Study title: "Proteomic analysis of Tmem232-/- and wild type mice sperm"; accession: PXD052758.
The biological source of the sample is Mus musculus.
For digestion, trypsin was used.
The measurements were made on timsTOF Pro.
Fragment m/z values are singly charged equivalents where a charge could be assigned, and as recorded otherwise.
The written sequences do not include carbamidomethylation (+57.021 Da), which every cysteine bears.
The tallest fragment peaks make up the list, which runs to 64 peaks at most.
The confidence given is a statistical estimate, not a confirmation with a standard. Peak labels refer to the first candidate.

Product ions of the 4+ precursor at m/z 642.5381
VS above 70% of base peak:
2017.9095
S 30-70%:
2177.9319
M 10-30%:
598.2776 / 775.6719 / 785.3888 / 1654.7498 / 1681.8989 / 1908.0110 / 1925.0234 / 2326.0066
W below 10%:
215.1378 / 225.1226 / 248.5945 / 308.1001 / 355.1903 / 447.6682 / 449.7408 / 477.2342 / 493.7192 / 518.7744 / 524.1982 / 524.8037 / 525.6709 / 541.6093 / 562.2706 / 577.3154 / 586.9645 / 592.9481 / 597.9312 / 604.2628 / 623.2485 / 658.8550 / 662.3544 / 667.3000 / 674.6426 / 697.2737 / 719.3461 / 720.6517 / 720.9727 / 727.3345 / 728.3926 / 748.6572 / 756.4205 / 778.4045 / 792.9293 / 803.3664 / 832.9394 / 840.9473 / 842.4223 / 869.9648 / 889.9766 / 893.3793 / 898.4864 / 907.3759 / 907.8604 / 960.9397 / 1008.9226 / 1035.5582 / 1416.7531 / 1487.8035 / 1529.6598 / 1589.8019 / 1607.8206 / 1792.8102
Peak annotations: y6 (785.3888), y7 (898.4864), y7++ (449.7408), y8 (1035.5582), y9++ (598.2776), y13 (1654.7498), y14+++ (597.9312), y15++ (960.9397), y16 (2017.9095), y17 (2177.9319), y18+++ (775.6719), b2-H2O (225.1226), a2 (215.1378)
Call: ELFCPEHGECICHICLVEHK, 99%
PTMs: only the fixed ones; Molecular formula: C109H167N31O33S4; Mass error: +0.3 ppm; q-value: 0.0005; Protein's organism: Mus musculus; Measured neutral mass: 2566.123 Da; Residues the ladder does not order: E1-L2, G8-I11, C15-K20